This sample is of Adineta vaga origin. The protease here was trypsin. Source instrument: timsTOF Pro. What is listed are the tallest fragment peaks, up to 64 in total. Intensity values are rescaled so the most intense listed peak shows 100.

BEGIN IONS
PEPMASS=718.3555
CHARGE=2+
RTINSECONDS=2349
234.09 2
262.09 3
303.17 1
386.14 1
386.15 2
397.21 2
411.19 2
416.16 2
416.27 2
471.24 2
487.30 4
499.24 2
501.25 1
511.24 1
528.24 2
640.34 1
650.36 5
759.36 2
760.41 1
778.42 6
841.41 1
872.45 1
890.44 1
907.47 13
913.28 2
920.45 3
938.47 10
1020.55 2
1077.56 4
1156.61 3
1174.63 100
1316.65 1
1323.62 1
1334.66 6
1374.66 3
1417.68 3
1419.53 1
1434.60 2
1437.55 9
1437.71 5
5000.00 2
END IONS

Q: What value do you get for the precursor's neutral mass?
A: That works out to 1434.696 Da: (m/z − 1.00728) × 2.

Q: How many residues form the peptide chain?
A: It contains 12 residues.

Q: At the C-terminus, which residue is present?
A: Arginine (R)

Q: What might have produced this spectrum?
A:
- TC[Carbamidomethyl]PGIEQYAIQR	0.99

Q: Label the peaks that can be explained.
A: 234.09: a2, 262.09: b2, 303.17: y2, 397.21: int(PGIE), 416.16: b4, 416.27: y3, 487.30: y4, 511.24: b5-H2O, 650.36: y5, 778.42: y6, 890.44: y7-NH3, 907.47: y7, 1020.55: y8, 1077.56: y9, 1156.61: y10-H2O, 1174.63: y10, 1316.65: y11-H2O, 1334.66: y11